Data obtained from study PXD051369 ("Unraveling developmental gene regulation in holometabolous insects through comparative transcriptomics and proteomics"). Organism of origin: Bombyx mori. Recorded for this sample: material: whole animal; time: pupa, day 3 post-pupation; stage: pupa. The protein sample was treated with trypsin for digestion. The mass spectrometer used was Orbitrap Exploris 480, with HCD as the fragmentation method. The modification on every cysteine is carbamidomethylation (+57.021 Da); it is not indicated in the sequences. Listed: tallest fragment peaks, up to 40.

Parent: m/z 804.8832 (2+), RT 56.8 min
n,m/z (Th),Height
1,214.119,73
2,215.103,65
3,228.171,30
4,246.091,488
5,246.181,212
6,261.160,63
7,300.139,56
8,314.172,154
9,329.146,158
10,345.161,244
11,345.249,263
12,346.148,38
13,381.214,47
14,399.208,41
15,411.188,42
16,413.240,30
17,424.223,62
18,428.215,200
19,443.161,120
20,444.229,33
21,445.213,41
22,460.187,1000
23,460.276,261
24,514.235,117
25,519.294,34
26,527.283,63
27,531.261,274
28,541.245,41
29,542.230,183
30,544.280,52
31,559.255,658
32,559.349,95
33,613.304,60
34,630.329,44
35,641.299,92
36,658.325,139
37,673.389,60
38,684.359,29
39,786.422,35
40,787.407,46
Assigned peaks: y4 519.29
Top candidate: LPEEEYSQNPQFK [60%]